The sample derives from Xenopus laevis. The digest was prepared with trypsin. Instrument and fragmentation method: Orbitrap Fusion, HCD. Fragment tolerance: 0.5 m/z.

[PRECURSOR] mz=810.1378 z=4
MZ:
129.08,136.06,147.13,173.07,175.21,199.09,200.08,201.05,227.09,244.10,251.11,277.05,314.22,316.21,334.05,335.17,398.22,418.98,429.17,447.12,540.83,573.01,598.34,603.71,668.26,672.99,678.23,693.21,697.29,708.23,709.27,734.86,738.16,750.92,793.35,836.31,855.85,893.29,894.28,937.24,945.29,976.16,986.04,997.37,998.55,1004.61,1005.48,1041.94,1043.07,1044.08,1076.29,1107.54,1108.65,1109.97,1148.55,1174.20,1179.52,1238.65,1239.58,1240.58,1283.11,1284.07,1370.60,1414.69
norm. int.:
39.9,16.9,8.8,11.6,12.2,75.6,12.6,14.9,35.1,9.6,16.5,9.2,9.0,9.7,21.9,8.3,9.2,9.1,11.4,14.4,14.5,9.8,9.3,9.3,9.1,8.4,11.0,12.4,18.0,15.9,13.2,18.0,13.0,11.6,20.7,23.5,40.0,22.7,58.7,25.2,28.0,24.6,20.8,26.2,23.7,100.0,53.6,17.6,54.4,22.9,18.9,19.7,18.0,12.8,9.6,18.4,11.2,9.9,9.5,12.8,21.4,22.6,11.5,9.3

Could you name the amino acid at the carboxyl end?
Arginine [R].

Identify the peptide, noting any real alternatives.
LLSDMLSTYKDGQTSEGSEDLMKELYQR, very high

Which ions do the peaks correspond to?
{"Y immonium": 136.06, "y1": 175.21, "a2": 199.09, "b2": 227.09, "b3": 314.22, "y6++": 418.98, "b4": 429.17, "y8++": 540.83, "y9++": 598.34, "y5": 708.23, "y12++": 734.86, "y20+++": 793.35, "y6": 836.31, "y22+++": 855.85, "y24+++": 937.24, "y17++": 986.04, "y26+++": 1004.61, "y18++": 1043.07, "y19++": 1107.54, "y22++": 1283.11}

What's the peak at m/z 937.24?
m/z 937.24, ion y24+++, the last 24 residues (MLSTYKDGQTSEGSEDLMKELYQR), charge 3+.

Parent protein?
ADP-ribosylation factor-binding protein GGA1 isoform X1 (gga1.S, Q6GPV7), residues 223 to 250.

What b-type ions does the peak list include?
b2, b3 and b4.

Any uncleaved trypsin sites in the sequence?
2 missed: after K10 and K23.